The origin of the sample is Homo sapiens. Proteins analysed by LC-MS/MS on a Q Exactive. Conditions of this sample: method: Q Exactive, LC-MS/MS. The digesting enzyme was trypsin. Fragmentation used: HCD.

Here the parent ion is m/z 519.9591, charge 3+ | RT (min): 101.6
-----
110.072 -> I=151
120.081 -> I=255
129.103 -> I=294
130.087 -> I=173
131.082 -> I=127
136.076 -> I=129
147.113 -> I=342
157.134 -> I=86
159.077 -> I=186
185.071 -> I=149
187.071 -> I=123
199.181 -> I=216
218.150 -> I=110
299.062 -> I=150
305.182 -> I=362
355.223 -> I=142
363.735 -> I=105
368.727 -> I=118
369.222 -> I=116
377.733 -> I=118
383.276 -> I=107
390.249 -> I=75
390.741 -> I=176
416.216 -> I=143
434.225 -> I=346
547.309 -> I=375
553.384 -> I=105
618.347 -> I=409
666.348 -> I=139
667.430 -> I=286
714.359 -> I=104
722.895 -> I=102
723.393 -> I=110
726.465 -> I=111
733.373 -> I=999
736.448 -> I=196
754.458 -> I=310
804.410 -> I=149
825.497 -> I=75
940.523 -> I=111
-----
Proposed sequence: LLRLGNSADALESAK
Certainty: very strong
PTMs: none
Monoisotopic mass: 1556.8522 Da
Share of listed intensity explained: 81%
Bond coverage: 13 of 14
Protein match: Peroxisomal membrane protein 11B (PEX11B, O96011)
Protein positions: 58-72
Organism: Homo sapiens
Order not shown by the fragments: L4-G5
Ion assignments:
129.103	y1-H2O+
130.087	y1-NH3+
131.082	int. SA-CO
147.113	y1+
159.077	int. SA
187.071	int. AD
199.181	a2+
218.150	y2+
305.182	y3+
368.727	b7-H2O++
369.222	b7-NH3++
377.733	b7++
383.276	b3+
416.216	y4-H2O+
434.225	y4+
547.309	y5+
553.384	b5+
618.347	y6+
666.348	y13++
667.430	b6+
722.895	y14++
723.393	y14++ 13C
726.465	a7+
733.373	y7+
736.448	b7-H2O+
754.458	b7+
804.410	y8+
825.497	b8+
940.523	b9+